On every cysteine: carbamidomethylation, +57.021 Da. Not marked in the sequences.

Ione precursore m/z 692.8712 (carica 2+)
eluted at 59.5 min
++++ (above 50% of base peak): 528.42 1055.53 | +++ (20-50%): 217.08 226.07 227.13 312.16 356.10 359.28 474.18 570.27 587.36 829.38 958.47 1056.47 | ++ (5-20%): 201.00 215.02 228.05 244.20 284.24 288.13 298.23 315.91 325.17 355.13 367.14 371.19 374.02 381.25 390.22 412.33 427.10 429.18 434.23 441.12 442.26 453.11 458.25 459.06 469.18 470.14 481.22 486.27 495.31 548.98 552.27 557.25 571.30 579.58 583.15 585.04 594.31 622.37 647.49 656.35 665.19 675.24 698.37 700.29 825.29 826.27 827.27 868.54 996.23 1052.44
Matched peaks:
- 288.13: y2 +IR
- 359.28: y3 +A
- 474.18: y4 +D
- 587.36: y5 +I
- 700.29: y6 +L
- 829.38: y7 +E
- 958.47: y8 +E
- 1055.53: y9 +P
- 528.42: y9(2+)
- 585.04: y10(2+) +L
- 217.08: b2 +DT
- 427.10: b4 +LP
- 570.27: y5-17
- 312.16: b3-18
- 571.30: y5-17 iso1
- 1056.47: y9 iso1
Candidates:
1. DTLPEELIDAIR (very high, 99%)
Modifications: none
Calculated mass: 1383.7246 Da
Matched intensity: 44%
Cleavages seen: 9 of 11
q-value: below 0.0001
From protein: Uncharacterized transcriptional regulatory protein YxjL (yxjL, P55184)
Location: 109-120
Species: Bacillus subtilis
Observed mass: 1383.728 Da

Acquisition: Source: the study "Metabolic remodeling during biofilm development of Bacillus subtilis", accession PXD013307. Sample source (organism): Bacillus subtilis subsp. subtilis NCIB 3610 = ATCC 6051 = DSM 10. Sample conditions: strain: NCIB 3610; material: pellicle biofilm cells; time: 32 h. The proteins underwent trypsin digestion. Peptides were fragmented with HCD. MS2 resolution: low (0.5 m/z tolerance).